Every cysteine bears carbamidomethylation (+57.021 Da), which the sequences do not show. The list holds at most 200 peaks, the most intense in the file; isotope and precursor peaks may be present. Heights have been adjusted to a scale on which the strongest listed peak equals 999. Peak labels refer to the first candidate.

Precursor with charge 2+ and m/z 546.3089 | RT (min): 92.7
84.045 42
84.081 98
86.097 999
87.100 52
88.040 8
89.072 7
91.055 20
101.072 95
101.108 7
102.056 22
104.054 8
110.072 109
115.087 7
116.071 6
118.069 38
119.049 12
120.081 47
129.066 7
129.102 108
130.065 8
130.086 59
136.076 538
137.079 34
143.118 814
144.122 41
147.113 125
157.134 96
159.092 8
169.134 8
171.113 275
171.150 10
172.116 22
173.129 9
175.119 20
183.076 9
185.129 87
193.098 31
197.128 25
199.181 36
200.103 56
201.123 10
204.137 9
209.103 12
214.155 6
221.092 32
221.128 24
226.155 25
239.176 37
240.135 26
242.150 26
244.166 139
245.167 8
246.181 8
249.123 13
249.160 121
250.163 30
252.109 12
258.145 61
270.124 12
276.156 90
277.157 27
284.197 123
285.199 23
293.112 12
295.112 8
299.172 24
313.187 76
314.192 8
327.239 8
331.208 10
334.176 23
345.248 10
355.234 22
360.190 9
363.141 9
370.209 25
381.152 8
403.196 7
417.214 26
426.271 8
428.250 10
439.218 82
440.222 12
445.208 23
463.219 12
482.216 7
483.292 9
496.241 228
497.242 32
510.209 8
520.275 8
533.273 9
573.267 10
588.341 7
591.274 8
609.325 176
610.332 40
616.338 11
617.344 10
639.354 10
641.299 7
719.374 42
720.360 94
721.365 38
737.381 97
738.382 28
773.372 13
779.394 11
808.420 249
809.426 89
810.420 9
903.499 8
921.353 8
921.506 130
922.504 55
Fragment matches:
y1 +K 147.11
y2 +E 276.16
y3 +Y 439.22
y4 +G 496.24
y5 +L 609.33
y6 +Q 737.38
y7 +A 808.42
y8 +L 921.51
b2 +GI 171.11
b3 +L 284.20
b4 +A 355.23
b5 +Q 483.29
y1-H2O 129.10
y1-NH3 130.09
y2-H2O 258.15
y6-H2O 719.37
y6-NH3 720.36
y6-H2O^2 360.19
y8-H2O 903.50
a2 143.12
a4 327.24
int(LA-CO) 157.13
int(LA) 185.13
int(GY-CO) 193.10
int(AQ) 200.10
int(QL-CO) 214.16
int(GY) 221.09
int(QL) 242.15
int(YE) 293.11
int(QLG) 299.17
int(LAQ) 313.19
int(LGY) 334.18
int(AQLG) 370.21
int(ILAQ) 426.27
int(LGYE) 463.22
immonium E-H2O 84.05
immonium K-NH3 84.08
immonium L/I 86.10
immonium Q 101.07
immonium K 101.11
immonium E 102.06
immonium Y 136.08
immonium L/I M+1 87.10
immonium Y M+1 137.08
a2 M+1 144.12
b2 M+1 172.12
y2 M+1 277.16
b3 M+1 285.20
int(LAQ) M+1 314.19
y3 M+1 440.22
y4 M+1 497.24
y5 M+1 610.33
y6-NH3 M+1 721.37
y6 M+1 738.38
y7 M+1 809.43
y8 M+1 922.50
Candidates:
  GILAQLGYEK [very strong, 99%]
Elemental formula: C50H82N12O15; Calculated mass: 1090.6023 Da; Precursor mass error: +0.9 ppm; Intensity explained: 83%; Cleavages seen: 8 of 9; Precursor neutral mass: 1090.603 Da

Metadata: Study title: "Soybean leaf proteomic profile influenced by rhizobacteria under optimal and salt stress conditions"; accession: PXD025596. The material is from Glycine max. The sample: material: leaf; setting: growth chamber, vermiculite; time: 28 days after planting. The protease used was trypsin. The spectra were recorded on Q Exactive HF.